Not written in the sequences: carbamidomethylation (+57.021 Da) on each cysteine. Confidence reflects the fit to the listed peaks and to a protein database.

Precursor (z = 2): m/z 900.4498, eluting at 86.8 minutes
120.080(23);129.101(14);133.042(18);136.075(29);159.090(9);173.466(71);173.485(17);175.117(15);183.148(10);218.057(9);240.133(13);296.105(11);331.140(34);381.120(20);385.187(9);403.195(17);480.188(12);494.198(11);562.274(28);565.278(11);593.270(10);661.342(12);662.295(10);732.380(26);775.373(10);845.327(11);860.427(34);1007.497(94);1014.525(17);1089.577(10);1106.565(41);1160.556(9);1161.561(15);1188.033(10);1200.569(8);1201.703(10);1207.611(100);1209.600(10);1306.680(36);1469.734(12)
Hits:
1. IGCYVTVFQAVCNLR	99%
Modifications: only the fixed ones | Calculated mass: 1798.8858 Da | Mass error: -0.4 ppm | Intensity explained: 68% | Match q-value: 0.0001 | Observed mass: 1798.885 Da | Order not shown by the fragments: I1-C3, C12-L14
Matched peaks: immonium F = 120.080, immonium C(cam) = 133.042, immonium Y = 136.075, y1 = 175.117, int GC = 218.057, b3 = 331.140, int GCY = 381.120, int GCYV = 480.188, b4 = 494.198, y4 = 562.274, a5 = 565.278, b5 = 593.270, y5 = 661.342, y6 = 732.380, b7-H2O = 775.373, y7 = 860.427, y8 = 1007.497, y9 = 1106.565, y10 = 1207.611, y11 = 1306.680, y12 = 1469.734

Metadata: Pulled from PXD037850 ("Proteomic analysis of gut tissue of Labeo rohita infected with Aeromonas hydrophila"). The specimen is from Labeo rohita. Experimental condition: material: intestine tissue; treatment: vehicle (PBS injection); time: 48 hours post infection. The protease used was trypsin. Spectra were recorded on Orbitrap Fusion using HCD fragmentation.